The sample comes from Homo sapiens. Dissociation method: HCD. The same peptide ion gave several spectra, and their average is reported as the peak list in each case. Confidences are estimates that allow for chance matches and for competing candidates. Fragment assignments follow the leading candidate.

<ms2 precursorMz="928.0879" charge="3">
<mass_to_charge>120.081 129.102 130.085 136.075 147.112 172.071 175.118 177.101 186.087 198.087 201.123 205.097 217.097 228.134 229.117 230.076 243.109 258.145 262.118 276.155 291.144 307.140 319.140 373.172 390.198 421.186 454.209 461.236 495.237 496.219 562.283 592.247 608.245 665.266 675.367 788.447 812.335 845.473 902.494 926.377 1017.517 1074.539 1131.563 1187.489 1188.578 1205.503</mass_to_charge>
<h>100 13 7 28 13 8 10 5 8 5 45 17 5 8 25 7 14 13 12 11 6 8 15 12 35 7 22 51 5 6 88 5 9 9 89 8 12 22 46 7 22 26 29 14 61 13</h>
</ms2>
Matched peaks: 147.112 y1 +K; 276.155 y2 +E; 390.198 y3 +N; 461.236 y4 +A; 562.283 y5 +T; 675.367 y6 +L; 788.447 y7 +I; 845.473 y8 +G; 902.494 y9 +G; 1017.517 y10 +D; 1074.539 y11 +G; 1131.563 y12 +G; 1188.578 y13 +G; 205.097 b2 +FG; 262.118 b3 +G; 319.140 b4 +G; 1205.503 b14; 129.102 y1-H2O; 130.085 y1-NH3; 258.145 y2-H2O; 373.172 y3-NH3; 608.245 b7-H2O; 665.266 b8-H2O; 812.335 b9-H2O; 926.377 b11-H2O; 1187.489 b14-H2O; 177.101 a2; 291.144 a4; 172.071 int GGG; 186.087 int AN; 228.134 int GGI; 230.076 int GGD; 243.109 int GGGA; 120.081 imm(F); 136.075 imm(Y)
Best hit: FGGGYGSGFGGFGGFGGGAGGGDGGILTANEK (confidence 0.99)
Modifications: none | Elemental formula: C123H172N34O41 | Matched intensity: 86% | From protein: Keratin, type I cytoskeletal 9 (KRT9, P35527) | Residues whose order the peaks leave open: F1-G2, Y5-G14, F15-A19